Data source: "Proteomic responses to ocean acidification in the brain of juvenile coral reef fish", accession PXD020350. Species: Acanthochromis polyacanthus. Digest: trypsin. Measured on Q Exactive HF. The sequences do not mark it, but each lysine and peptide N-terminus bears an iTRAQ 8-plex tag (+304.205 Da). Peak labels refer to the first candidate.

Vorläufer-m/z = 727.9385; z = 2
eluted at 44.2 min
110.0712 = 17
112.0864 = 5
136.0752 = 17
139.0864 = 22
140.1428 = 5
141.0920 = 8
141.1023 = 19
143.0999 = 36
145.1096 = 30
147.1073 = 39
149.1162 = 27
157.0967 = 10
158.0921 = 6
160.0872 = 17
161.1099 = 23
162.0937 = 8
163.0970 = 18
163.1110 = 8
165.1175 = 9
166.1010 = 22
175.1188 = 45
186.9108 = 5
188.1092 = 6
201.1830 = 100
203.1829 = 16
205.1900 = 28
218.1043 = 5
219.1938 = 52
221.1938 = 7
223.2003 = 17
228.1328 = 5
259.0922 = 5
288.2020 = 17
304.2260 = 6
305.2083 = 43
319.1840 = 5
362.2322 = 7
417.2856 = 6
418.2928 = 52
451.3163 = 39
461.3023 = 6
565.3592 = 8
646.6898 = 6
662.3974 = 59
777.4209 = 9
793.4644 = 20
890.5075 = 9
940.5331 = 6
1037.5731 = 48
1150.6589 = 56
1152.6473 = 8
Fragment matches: Imm-R-NH3 112.0864, y1-NH3 158.0921, y1 175.1188, y2 288.2020, intact tag 305.2083, b1 418.2928, b2 565.3592, y5 662.3974, y6 777.4209, b4 793.4644, y7 890.5075, b5 940.5331, y8 1037.5731, b7-NH3 1150.6589
Top candidate: IFLDFLNIR
Assignment confidence: 99%
Calculated monoisotopic mass: 1453.8600 Da; Protein match: Sorting nexin 24 (A0A3Q1GUP3); Position in protein: 98-106; Organism: Acanthochromis polyacanthus; Measured neutral mass: 1453.862 Da